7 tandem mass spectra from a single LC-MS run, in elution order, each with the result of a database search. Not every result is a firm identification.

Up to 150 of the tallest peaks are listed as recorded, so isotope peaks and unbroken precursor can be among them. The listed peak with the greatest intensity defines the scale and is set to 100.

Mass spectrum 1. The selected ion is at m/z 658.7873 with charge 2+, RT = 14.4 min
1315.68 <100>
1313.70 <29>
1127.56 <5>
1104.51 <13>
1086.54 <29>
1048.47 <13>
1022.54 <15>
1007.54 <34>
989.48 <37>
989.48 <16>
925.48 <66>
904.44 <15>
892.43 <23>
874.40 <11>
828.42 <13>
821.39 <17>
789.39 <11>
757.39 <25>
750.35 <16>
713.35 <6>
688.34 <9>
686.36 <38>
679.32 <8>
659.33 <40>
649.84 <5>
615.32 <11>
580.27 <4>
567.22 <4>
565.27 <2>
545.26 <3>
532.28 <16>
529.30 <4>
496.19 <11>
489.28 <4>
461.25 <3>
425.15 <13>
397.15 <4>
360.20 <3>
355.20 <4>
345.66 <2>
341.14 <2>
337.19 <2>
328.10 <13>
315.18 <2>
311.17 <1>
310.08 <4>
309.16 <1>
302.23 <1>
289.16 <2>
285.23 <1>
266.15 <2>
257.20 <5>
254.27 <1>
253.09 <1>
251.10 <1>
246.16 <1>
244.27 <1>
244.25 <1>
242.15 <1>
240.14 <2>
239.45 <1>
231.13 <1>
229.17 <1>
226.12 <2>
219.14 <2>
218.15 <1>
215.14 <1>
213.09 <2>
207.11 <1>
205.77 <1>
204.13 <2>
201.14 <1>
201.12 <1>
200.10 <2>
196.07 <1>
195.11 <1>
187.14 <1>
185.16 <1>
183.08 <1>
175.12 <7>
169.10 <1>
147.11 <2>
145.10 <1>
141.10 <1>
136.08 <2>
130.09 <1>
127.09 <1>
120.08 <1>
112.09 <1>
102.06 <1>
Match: C[Pyro-carbamidomethyl]SPPAAAM[Oxidation]ATANR - 0.75
Interpreted peaks: 175.12 (y1), 289.16 (y2), 360.20 (y3), 461.25 (y4), 532.28 (y5), 679.32 (y6), 750.35 (y7), 821.39 (y8), 892.43 (y9), 989.48 (y10), 1086.54 (y11), 328.10 (b3), 425.15 (b4), 496.19 (b5), 567.22 (b6), 615.32 (y6-CH4SO), 686.36 (y7-CH4SO), 757.39 (y8-CH4SO), 925.48 (y10-CH4SO), 1022.54 (y11-CH4SO), 310.08 (b3-H2O), 397.15 (a4), 240.14 (internal PAA), 266.15 (internal PPA), 311.17 (internal PAAA), 337.19 (internal PPAA), 112.09 (imm. R-NH3)

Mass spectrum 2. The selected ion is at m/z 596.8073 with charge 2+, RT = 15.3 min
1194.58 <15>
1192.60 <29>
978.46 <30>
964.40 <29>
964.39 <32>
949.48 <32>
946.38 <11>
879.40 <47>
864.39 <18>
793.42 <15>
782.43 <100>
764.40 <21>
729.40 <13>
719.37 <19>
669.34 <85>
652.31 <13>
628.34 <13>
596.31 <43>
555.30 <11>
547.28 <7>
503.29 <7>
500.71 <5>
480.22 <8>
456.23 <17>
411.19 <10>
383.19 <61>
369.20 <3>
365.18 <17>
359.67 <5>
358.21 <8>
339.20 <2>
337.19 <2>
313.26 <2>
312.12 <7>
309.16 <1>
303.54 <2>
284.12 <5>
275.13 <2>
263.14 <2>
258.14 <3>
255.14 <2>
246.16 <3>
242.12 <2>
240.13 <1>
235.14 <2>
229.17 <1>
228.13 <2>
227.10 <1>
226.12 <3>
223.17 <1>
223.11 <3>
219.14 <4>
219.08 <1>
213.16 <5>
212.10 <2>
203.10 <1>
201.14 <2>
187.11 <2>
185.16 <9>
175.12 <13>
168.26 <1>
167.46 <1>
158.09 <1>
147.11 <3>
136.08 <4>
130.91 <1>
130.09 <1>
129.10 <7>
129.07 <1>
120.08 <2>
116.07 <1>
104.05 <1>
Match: VD[Dehydrated]DVINVSGHR - 0.40; VDD[Dehydrated]VINVSGHR - 0.40; VD[Dehydrated]DVLNVSGHR - 0.05
Interpreted peaks under the best match: 175.12 (y1), 369.20 (y3), 456.23 (y4), 555.30 (y5), 669.34 (y6), 782.43 (y7), 547.28 (y10^2), 312.12 (b3), 411.19 (b4), 158.09 (y1-NH3), 652.31 (y6-NH3), 764.40 (y7-H2O), 719.37 (b7-H2O), 284.12 (a3), 383.19 (a4), 1192.60 (prec)

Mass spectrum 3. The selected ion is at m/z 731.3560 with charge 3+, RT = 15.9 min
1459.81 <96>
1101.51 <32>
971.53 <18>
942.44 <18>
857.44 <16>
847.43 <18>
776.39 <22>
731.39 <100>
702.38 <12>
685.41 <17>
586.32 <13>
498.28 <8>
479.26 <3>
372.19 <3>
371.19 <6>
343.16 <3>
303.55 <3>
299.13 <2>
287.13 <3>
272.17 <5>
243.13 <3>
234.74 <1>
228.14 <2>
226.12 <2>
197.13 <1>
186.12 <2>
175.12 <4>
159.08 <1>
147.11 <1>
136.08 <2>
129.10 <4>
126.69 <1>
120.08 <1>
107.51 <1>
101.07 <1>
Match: LGGSGDATSGTAASSSGAAVSGAVPR isolated at M+1 - 0.90
Theoretical neutral mass: 2190.0513 Da; Bonds covered: 8 of 25; From protein: Dynamin-related GTPase (CHLRE_17g724150v5, A0A2K3CQI1); Order not shown by the fragments: L1-G3, S4-G5, D6-S15, S16-A19, S21-A23
Interpreted peaks: 175.12 (y1), 272.17 (y2), 186.12 (y3^2), 586.32 (y6), 685.41 (y7), 971.53 (y11), 228.14 (b3), 372.19 (b5), 287.13 (internal SGAA)

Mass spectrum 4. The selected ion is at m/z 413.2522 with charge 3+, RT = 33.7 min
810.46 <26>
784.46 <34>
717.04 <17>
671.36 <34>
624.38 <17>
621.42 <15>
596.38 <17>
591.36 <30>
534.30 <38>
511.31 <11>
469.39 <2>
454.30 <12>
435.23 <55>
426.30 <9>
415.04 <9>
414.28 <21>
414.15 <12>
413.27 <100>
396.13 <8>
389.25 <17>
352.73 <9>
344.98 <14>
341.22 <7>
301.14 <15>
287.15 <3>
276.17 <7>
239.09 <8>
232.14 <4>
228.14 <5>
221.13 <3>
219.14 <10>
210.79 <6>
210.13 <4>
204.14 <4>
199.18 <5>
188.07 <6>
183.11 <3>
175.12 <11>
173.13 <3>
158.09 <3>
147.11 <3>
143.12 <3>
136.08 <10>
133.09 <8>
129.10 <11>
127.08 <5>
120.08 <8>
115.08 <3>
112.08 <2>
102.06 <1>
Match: [Formyl]-KAIIIHVPYR - 0.55
Interpreted peaks: 175.12 (y1), 435.23 (y3), 534.30 (y4), 671.36 (y5), 784.46 (y6), 228.14 (b2), 341.22 (b3), 454.30 (b4), 352.73 (b6^2), 158.09 (y1-NH3), 210.13 (b2-H2O), 129.10 (a1), 136.08 (imm. Y)

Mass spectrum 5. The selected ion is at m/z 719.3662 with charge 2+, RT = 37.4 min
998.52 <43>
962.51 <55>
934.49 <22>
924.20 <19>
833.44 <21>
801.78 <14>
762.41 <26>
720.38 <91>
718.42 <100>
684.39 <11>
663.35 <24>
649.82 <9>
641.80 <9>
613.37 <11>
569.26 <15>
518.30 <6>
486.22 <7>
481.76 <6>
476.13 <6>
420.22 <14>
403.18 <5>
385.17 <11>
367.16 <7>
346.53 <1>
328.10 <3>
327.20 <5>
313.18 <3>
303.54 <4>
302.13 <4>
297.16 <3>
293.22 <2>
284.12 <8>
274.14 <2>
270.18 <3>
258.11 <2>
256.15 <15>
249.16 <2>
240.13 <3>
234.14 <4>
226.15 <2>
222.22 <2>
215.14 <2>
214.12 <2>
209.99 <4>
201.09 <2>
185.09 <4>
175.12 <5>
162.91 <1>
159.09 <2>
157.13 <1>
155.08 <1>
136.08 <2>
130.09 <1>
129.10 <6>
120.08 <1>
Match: [Formyl]-TATTTTAVSGVWSK - 0.90
Theoretical neutral mass: 1436.7147 Da; Precursor error: +2.2 ppm; Bonds covered: 9 of 13; From protein: Pherophorin domain-containing protein (CHLRE_09g396100v5, A0A2K3DD77); Order not shown by the fragments: T1-A2, S9-V11, S13-K14
Interpreted peaks: 234.14 (y2), 420.22 (y3), 663.35 (y6), 762.41 (y7), 833.44 (y8), 934.49 (y9), 201.09 (b2), 302.13 (b3), 403.18 (b4), 129.10 (y1-H2O), 130.09 (y1-NH3), 284.12 (b3-H2O), 385.17 (b4-H2O), 486.22 (b5-H2O), 274.14 (a3), 159.09 (imm. W)

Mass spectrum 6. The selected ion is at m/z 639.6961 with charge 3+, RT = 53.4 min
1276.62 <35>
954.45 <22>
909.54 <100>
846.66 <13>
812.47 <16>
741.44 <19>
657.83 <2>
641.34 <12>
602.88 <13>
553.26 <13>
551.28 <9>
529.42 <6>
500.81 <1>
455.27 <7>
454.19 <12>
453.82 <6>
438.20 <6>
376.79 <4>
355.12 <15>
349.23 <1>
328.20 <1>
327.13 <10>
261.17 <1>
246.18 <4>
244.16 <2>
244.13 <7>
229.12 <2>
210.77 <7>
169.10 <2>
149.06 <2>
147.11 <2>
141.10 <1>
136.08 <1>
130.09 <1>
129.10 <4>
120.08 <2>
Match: AN[Ammonia-loss]GEVVVDKIPAGPDLIVK - 0.35
Interpreted peaks: 147.11 (y1), 246.18 (y2), 741.44 (y7), 909.54 (y9), 455.27 (y9^2), 355.12 (b4), 454.19 (b5), 553.26 (b6), 129.10 (y1-H2O), 130.09 (y1-NH3), 327.13 (a4), 141.10 (internal PA-CO), 169.10 (internal PA), 244.13 (internal DK), 438.20 (internal PAGPD), 551.28 (internal PAGPDL)

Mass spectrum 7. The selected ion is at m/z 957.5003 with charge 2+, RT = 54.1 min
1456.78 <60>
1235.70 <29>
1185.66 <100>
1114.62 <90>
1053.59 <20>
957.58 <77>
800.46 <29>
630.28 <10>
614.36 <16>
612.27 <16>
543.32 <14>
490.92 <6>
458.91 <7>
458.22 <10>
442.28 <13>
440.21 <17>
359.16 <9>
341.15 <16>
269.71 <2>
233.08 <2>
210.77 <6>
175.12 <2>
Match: [Formyl]-TAGTVGDVAGSAVSVATPVAR - 0.80
Interpreted peaks: 175.12 (y1), 442.28 (y4), 543.32 (y5), 614.36 (y6), 800.46 (y8), 1114.62 (y12), 1185.66 (y13), 1456.78 (y16), 359.16 (b4), 458.22 (b5), 630.28 (b7), 341.15 (b4-H2O), 440.21 (b5-H2O), 612.27 (b7-H2O)

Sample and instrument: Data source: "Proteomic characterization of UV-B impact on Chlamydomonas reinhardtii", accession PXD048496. This one is from Chlamydomonas reinhardtii. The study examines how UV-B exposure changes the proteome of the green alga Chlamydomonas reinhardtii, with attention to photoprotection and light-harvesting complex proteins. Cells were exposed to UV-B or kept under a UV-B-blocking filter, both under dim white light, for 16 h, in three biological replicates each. Sample conditions: material: cells, membrane-enriched pellet; treatment: control (UV-B blocked); time: 16 h; medium: High Salt Medium. Digested with trypsin. The mass spectrometer was Q Exactive HF.